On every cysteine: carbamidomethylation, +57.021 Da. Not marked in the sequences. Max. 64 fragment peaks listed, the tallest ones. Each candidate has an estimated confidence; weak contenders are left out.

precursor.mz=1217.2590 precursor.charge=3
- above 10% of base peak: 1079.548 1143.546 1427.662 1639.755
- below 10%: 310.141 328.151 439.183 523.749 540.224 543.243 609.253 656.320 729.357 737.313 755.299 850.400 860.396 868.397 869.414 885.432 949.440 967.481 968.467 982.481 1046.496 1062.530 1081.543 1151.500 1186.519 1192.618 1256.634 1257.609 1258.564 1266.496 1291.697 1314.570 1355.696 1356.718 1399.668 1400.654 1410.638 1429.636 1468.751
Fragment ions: 949.440 y(8), 1046.496 y(9), 523.749 y(9)(2+), 1143.546 y(10), 1256.634 y(11), 1355.696 y(12), 729.357 b(6), 860.396 b(7), 1186.519 b(10), 1314.570 b(12), 1427.662 b(13), 1639.755 b(15), 1079.548 y(10)-64, 1291.697 y(12)-64, 1410.638 b(13)-17, 1399.668 a(13), 310.141 internal-PDP, 328.151 internal-PET, 439.183 internal-PDPE, 543.243 internal-PETSQ, 656.320 internal-PETSQI
First choice: LYSLHDMPDNAGIPDPETSQIVLPPPM(+15.99)NLSSER
Probability correct: 90%
Next best: -
PTMs: oxidation on M27; Theoretical neutral mass: 3648.7440 Da; Precursor mass error: +3.1 ppm; Measured neutral mass: 3648.755 Da

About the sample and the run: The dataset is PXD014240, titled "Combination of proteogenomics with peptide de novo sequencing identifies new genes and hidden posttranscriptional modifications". The sample analysed here came from Sordaria macrospora. Mycelium ground in liquid nitrogen, buffer extraction, ethanol precipitation, trypsin or GluC digestion; fractionated peptides on Ultimate 3000 nanoLC with Q Exactive HF, or unfractionated on Orbitrap Fusion Lumos for label-free quantification and PRM; PEAKS searches. Sample conditions: strain: R19027 (wild type); genotype: wild type; genome: PRJNA391581; material: mycelium; time: 7 days; medium: BMM liquid medium; method: trypsin digestion, pH 8. The proteins were cleaved with trypsin.